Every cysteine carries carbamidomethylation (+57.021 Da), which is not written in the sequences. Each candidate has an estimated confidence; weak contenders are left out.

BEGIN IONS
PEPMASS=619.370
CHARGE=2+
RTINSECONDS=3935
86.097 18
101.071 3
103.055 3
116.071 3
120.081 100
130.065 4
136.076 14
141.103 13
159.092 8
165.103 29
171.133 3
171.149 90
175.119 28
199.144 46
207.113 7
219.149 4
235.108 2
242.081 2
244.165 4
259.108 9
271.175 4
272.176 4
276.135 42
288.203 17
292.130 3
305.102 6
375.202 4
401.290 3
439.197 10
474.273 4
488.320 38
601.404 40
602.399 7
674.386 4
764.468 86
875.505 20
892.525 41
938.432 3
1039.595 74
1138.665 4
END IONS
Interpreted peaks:
m/z 175.119: y1 +R
m/z 288.203: y2 +L
m/z 401.290: y3 +L
m/z 488.320: y4 +S
m/z 601.404: y5 +I
m/z 764.468: y6 +Y
m/z 892.525: y7 +Q
m/z 1039.595: y8 +F
m/z 1138.665: y9 +V
m/z 199.144: b2 +VV
m/z 474.273: b4 +FQ
m/z 271.175: y2-NH3
m/z 875.505: y7-NH3
m/z 171.149: a2
m/z 276.135: internal FQ
m/z 292.130: internal QY
m/z 375.202: internal VFQ
m/z 439.197: internal FQY
m/z 86.097: imm L/I
m/z 101.071: imm Q
m/z 120.081: imm F
m/z 136.076: imm Y
Top candidate: VVFQYISLLR
Certainty: high
Competing matches: n/a
Modified residues: none
Elemental formula: C60H96N14O14
Calculated mass: 1236.7230 Da
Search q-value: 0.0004
Source protein: Uncharacterized protein (SMACR_12071, A0A8S8ZY69)
Position in protein: 573-582
Order taken from the database: none

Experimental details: Sample organism: Sordaria macrospora. Mycelium (liquid SWG, 4 days) or ascospores (solid SWG, 9-12 days) ground in liquid nitrogen, lysed; 12% SDS-PAGE lanes cut into 6 slices, in-gel digestion, C18 STAGE tips; nanoLC C18 on Q Exactive HF, data-dependent top-10 HCD. Experimental condition: genotype: wild type; medium: SWG medium. Peptides were produced with trypsin as the protease. Fragment spectra were generated by HCD and measured on Q Exactive HF.